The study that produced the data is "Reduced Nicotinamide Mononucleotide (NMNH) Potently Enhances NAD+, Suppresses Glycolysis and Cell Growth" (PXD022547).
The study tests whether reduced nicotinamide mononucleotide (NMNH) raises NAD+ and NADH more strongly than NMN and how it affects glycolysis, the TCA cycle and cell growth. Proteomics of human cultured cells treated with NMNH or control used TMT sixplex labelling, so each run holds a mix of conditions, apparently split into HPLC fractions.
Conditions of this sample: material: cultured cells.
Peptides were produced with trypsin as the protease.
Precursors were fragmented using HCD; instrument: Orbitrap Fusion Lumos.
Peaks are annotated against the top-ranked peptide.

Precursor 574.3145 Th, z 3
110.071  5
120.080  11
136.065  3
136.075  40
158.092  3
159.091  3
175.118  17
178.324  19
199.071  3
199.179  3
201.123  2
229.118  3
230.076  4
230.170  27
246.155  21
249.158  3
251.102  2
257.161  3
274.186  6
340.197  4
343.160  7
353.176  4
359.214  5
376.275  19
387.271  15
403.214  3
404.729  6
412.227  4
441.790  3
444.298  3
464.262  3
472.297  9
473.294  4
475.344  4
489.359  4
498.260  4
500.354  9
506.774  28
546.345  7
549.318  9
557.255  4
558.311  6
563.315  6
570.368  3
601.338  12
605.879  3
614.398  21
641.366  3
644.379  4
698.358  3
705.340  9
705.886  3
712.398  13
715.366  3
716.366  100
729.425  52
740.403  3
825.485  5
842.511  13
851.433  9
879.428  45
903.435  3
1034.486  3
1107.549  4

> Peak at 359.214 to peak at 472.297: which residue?
Gap 113.083: leucine or isoleucine (L/I), residue mass 113.084.

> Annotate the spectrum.
immonium Y at 136.08, y1-NH3 at 158.09, y1 at 175.12, int ID-CO at 201.12, int ID at 229.12, int DN at 230.08, tag ion at 230.17, y2-NH3 at 257.16, y2 at 274.19, int IDN at 343.16, b1 at 359.21, y3 at 387.27, a2 at 444.30, b2 at 472.30, y4 at 500.35, b3 at 601.34, y5 at 614.40, b4-H2O at 698.36, y6-NH3 at 712.40, b4 at 716.37, y6 at 729.43, y7-NH3 at 825.49, y7 at 842.51, a5 at 851.43, b5 at 879.43, b7 at 1107.55

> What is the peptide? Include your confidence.
(+229.16)-ELEDYIDNLLVR
Probability correct: 99%
Also possible: -

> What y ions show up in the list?
y1, y2, y3, y4, y5, y6 and y7.